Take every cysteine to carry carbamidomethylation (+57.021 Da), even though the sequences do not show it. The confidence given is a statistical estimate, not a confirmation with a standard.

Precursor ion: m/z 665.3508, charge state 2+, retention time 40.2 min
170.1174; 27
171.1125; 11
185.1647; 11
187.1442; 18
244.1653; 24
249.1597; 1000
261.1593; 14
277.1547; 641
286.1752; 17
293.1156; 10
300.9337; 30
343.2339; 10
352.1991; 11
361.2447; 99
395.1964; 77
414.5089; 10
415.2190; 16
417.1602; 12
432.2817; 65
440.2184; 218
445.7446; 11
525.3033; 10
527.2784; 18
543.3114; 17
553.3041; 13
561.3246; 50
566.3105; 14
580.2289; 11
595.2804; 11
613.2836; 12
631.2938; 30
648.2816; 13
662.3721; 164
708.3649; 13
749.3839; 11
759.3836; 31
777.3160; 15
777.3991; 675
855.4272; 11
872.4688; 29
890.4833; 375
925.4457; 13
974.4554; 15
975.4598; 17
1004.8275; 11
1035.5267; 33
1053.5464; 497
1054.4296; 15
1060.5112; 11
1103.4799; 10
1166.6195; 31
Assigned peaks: a2 (249.1597), b2 (277.1547), int(AK(+86.04)) (286.1752), y2-18 (343.2339), y2 (361.2447), int(EAK(+86.04)) (415.2190), int(DTEA) (417.1602), y3 (432.2817), b3 (440.2184), y7^2 (445.7446), a4 (525.3033), y8^2 (527.2784), y4-18 (543.3114), b4 (553.3041), y4 (561.3246), y5 (662.3721), y6-18 (759.3836), y6 (777.3991), y7-18 (872.4688), y7 (890.4833), y8-18 (1035.5267), y8 (1053.5464)
Putative peptide: YLYLDTEAK(+86.04)K, strong, 85%
Chemical formula: C62H96N12O20; Theoretical neutral mass: 1328.6864 Da; Explained intensity: 89%

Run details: Mycelia grown in YEPD, lysed in urea buffer, TCA/acetone precipitated, trypsin digested, high-pH reverse-phase fractionated, anti-lactyllysine immunoaffinity enriched; nanoLC C18 reversed-phase, Q Exactive Orbitrap data-dependent MS/MS. The sample: organism: Botrytis cinerea; strain: B05.10; material: mycelium; genotype: wild type; medium: YEPD; extract: anti-lactyllysine enriched tryptic peptides. The enzyme used for digestion was trypsin. MS/MS on Q Exactive HF, fragmentation by HCD.